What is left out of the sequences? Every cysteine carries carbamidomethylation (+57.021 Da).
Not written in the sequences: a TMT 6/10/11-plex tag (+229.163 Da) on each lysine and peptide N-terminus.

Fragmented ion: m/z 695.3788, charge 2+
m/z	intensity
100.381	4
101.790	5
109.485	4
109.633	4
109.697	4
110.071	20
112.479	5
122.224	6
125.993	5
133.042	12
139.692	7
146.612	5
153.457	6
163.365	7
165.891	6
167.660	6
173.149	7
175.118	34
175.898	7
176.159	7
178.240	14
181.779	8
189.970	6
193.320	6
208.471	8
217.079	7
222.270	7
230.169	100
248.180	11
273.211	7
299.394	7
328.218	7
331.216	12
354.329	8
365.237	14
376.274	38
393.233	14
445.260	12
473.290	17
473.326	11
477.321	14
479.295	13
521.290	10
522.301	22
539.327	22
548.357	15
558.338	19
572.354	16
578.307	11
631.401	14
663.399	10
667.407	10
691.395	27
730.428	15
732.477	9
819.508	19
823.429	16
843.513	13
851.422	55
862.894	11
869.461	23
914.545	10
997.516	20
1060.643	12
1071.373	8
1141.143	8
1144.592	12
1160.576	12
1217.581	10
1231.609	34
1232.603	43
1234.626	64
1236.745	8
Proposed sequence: YQGLCPPVAR [confident]
Mods: only the fixed ones; Calculated monoisotopic mass: 1388.7437 Da; Precursor error: -0.5 ppm; Share of listed intensity explained: 37%; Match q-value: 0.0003; Protein match: Angiotensin-converting enzyme (ACE, A0ABI7Z7Y4); Protein positions: 1107-1116
Annotated peaks: immonium C(cam) at 133.042, y_1 at 175.118, intact tag at 230.169, a_1 at 365.237, b_1 at 393.233, b_2 at 521.290, y_5-NH3 at 522.301, y_5 at 539.327, b_3 at 578.307, a_4 at 663.399, b_4 at 691.395, a_5 at 823.429, b_5 at 851.422, y_8 at 869.461, y_9 at 997.516, b_8 at 1144.592
Likely co-fragmented peptide: TAAVSAIATK/2 at m/z 695.94, with y_1 at 376.274, b_3 at 473.290, y_2 at 477.321, y_3 at 548.357, b_4 at 572.354, b_6 at 730.428, y_5 at 732.477, y_6 at 819.508, b_7 at 843.513, b_8 at 914.545, y_9 at 1060.643

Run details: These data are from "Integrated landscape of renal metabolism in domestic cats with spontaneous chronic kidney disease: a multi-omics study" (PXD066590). The sample derives from Felis catus. Conditions of this sample: material: kidney cortex. The sample was digested using trypsin. Instrument for these spectra: Orbitrap Fusion Lumos.